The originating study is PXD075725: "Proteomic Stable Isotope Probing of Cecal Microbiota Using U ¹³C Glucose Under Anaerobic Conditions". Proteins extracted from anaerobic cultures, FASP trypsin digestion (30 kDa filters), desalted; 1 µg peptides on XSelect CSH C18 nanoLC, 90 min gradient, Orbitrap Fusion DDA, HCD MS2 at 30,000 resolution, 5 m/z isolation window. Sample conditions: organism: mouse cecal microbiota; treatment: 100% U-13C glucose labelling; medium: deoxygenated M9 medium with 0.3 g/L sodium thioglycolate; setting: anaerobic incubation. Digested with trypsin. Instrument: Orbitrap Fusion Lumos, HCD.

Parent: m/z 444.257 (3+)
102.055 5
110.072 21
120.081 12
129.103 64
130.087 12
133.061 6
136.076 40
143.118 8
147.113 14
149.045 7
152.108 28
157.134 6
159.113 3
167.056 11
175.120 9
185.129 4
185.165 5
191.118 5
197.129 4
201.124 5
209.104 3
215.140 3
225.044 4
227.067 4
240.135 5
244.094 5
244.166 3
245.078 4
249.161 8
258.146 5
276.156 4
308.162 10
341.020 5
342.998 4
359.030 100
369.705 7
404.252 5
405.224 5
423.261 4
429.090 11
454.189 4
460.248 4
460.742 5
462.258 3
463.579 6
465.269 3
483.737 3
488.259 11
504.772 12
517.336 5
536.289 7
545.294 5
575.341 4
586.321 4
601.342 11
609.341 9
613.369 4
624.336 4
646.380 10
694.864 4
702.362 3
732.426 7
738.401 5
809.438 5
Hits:
#1 IKEDISQIKEK | 90%
PTMs: none
Chemical formula: C58H103N15O20
Share of listed intensity explained: 24%
Precursor neutral mass: 1329.749 Da
Stretches of unproven order: E3-D4, S6-Q7
Fragment annotation: y1 at 147.113, y2 at 276.156, y3 at 404.252, y4 at 517.336, y6 at 732.426, y7++ at 423.261, y9++ at 545.294, y10++ at 609.341, y1-H2O at 129.103, y1-NH3 at 130.087, y2-H2O at 258.146, y9-H2O++ at 536.289, Imm-E at 102.055